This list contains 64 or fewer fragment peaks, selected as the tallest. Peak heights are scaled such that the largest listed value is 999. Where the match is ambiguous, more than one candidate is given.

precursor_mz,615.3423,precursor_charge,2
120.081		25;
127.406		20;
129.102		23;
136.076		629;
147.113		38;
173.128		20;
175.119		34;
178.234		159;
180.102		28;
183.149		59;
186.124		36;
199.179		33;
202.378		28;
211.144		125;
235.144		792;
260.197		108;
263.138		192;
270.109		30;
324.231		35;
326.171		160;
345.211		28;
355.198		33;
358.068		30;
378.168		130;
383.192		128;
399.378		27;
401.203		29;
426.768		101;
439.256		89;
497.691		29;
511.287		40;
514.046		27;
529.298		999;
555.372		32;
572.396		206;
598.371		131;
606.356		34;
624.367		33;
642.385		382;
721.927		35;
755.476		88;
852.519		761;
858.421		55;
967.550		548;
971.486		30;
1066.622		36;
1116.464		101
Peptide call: YVDPILPGDLK
Reliability: confident
Chemical formula: C58H92N12O17
Precursor error: -0.2 ppm
Matched intensity: 82%
Cleavages seen: 8 of 10
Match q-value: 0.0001
Fragment ions:
mz,ion
129.102,y1-H2O
136.076,immonium Y
147.113,y1
183.149,internal PI-CO
211.144,internal PI
235.144,a2
260.197,y2
263.138,b2
270.109,internal PGD
324.231,internal PIL
326.171,internal DPI
378.168,b3
383.192,internal LPGD
426.768,y8²⁺
439.256,internal DPIL
511.287,y5-H2O
529.298,y5
624.367,y6-H2O
642.385,y6
755.476,y7
852.519,y8
967.550,y9
1066.622,y10

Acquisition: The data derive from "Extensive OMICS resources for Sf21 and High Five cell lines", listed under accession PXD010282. Species in the dataset: Spodoptera frugiperda and Trichoplusia ni. Sample conditions: strain: High Five; material: cells; extract: tryptic peptides, high pH reversed-phase prefractionated; method: MaxQuant Andromeda peak list, HCD FTMS. The peptides result from digestion with trypsin. Peaks come from MaxQuant's processed lists, in which most multiply charged fragments are given as 1+.